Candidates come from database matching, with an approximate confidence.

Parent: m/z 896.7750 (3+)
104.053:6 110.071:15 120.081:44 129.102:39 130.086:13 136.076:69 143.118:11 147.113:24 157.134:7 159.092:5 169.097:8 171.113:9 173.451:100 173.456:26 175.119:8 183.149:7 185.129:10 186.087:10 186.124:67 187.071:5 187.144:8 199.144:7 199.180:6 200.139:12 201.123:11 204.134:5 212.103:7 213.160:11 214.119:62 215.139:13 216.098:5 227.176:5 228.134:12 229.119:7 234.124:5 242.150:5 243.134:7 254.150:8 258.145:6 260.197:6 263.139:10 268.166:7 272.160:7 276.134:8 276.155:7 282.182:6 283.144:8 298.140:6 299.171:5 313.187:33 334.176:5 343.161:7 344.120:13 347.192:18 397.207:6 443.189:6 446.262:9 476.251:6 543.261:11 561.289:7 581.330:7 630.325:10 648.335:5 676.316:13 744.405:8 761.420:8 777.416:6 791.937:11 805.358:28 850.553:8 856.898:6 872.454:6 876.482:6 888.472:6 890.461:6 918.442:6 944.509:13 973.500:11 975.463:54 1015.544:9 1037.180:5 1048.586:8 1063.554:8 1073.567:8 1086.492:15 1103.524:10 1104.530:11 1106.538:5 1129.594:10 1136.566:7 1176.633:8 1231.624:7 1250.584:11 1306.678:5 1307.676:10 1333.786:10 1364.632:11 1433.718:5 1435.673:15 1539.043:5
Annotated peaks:
136.076 immonium Y
186.124 a2
214.119 b2
975.463 y9
120.081 immonium F
129.102 y1-H2O
313.187 b3
805.358 y7
147.113 y1
347.192 y3
1435.673 y13
1086.492 y10-NH3
215.139 internal IE-CO
676.316 y6
130.086 y1-NH3
973.500 b9-H2O
1364.632 y12
1250.584 y11
543.261 y10-H2O++
143.118 internal VA-CO
1104.530 y10 isotope
630.325 b6-H2O
1103.524 y10
263.139 internal VY
185.129 internal AI
186.087 internal AN
171.113 internal VA
446.262 y4
761.420 b7
276.134 internal FQ
243.134 internal IE
157.134 internal AI-CO
276.155 y2
199.144 internal VV
561.289 y5
1136.566 b10-H2O
872.454 b8-H2O
890.461 b8
918.442 y8
258.145 y2-H2O
476.251 b4
648.335 b6
299.171 internal QGI
334.176 internal YVA
1306.678 b12-H2O
Sequence: NVVYTAIETYVANFQGIEDDVAEK [0.99]
Mods: none
Molecular formula: C120H182N28O42
Monoisotopic mass: 2687.2966 Da
Cleavages seen: 19 of 23
Source protein: DUF507 domain-containing protein (SMUL_2660, A0AA86AQK5)
Residues: 127-150
Order not fixed by the main ion series: N1-V2, T5-A6, T9-V11

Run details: Organisms in this study: Sulfurospirillum multivorans and Sulfurospirillum cavolei NBRC 109482. Proteomics of Sulfurospirillum multivorans and Sulfurospirillum cavolei to study fermentative hydrogen production. Cells were grown on pyruvate alone (fermentation) or pyruvate with fumarate as electron acceptor (respiration), and their proteomes were compared to identify the hydrogenase and enzymes involved in fermentation. Recorded for this sample: material: cells; extract: crude extract, short SDS gel cleanup. The protein sample was treated with trypsin for digestion. Mass spectrometer: Orbitrap Fusion. Fragmentation method: HCD.